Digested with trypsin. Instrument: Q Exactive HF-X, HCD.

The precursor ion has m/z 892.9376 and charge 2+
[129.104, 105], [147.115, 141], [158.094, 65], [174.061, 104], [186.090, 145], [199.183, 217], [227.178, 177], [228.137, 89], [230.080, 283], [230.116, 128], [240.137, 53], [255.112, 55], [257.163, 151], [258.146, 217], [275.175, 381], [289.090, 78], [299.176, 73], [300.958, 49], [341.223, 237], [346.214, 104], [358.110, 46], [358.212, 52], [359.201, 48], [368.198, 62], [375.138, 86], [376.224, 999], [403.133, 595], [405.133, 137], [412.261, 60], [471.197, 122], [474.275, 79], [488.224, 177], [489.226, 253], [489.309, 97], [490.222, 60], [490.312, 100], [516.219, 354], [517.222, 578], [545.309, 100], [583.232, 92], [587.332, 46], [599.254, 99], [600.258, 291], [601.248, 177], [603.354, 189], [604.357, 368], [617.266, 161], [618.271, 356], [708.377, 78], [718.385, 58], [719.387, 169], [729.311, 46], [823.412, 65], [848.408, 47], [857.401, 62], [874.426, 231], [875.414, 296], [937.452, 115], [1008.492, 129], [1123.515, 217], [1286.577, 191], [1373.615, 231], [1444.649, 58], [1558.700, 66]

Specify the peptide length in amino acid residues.
It has 16 residues.

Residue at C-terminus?
Lysine, i.e. K.

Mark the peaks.
129.104: y1-H2O, 147.115: y1, 199.183: a2, 227.178: b2, 257.163: y2-H2O, 258.146: y2-NH3, 275.175: y2, 299.176: int. LNA, 341.223: b3, 346.214: y3, 412.261: b4, 474.275: y4, 545.309: y5, 708.377: y6, 823.412: y7, 937.452: y8, 1008.492: y9, 1123.515: y10, 1286.577: y11, 1373.615: y12, 1444.649: y13, 1558.700: y14

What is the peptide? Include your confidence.
ILNASYDANDYAQAQK
Match probability: 0.99

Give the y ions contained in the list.
y1, y2, y3, y4, y5, y6, y7, y8, y9, y10, y11, y12, y13 and y14.

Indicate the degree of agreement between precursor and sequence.
The calculated m/z equals 892.9261; accordingly, the error equals +12.9 ppm.